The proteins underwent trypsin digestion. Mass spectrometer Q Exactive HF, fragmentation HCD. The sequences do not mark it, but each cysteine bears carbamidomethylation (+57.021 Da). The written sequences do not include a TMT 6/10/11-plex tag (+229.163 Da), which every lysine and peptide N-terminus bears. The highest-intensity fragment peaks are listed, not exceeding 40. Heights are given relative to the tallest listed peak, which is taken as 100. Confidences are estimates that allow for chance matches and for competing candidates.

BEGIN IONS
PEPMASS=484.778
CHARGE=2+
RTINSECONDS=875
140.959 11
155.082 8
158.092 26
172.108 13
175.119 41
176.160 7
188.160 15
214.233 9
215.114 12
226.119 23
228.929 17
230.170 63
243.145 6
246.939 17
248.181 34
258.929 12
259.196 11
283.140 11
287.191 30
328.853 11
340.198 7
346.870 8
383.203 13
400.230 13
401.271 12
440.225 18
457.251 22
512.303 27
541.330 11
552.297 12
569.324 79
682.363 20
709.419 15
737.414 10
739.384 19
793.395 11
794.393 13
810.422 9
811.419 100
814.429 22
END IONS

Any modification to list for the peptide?
Negative.

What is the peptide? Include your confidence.
GPQGPAGR
Certainty: secure, 99%

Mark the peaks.
175.119 is y1+, 400.230 is y4+, 457.251 is y5+, 682.363 is y7+, 287.191 is b1+, 512.303 is b3+, 569.324 is b4+, 737.414 is b6+, 158.092 is y1-NH3+, 215.114 is y2-NH3+, 383.203 is y4-NH3+, 440.225 is y5-NH3+, 552.297 is b4-NH3+, 259.196 is a1+, 541.330 is a4+, 709.419 is a6+, 155.082 is internal GP, 226.119 is internal PQ, 283.140 is internal PQG, 230.170 is whole tag

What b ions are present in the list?
b1, b3, b4 and b6.

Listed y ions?
y1, y4, y5 and y7.